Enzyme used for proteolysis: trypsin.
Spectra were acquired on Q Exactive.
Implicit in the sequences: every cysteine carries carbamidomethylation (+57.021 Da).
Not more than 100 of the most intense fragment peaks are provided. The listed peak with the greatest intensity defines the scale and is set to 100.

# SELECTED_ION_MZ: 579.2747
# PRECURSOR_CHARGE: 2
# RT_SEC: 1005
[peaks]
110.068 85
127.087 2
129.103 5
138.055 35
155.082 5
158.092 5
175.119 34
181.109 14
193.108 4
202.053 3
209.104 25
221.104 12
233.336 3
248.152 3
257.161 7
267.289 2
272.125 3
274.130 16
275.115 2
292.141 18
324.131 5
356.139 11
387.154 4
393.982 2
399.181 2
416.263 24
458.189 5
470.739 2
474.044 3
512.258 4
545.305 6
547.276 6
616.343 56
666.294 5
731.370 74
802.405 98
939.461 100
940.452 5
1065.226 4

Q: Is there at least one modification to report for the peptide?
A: Yes. To be listed: oxidation on M2.

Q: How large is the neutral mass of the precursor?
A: M = (m/z − 1.00728) × 2 = 1156.535 Da.

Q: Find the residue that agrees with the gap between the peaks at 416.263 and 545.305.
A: gap=129.042; residue=glutamate (E); residue mass=129.043

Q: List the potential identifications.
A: AM(+15.99)HADAEAAVR (confident)

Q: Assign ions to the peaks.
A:
  939.461 y9
  802.405 y8
  731.370 y7
  616.343 y6
  175.119 y1
  209.104 int HA
  416.263 y4
  292.141 b3-64
  181.109 int HA-28
  356.139 b3
  257.161 y2-17
  545.305 y5
  547.276 precursor-64(2+)
  324.131 int HAD
  158.092 y1-17
  155.082 b2-64
  387.154 int ADAE
  272.125 int AEA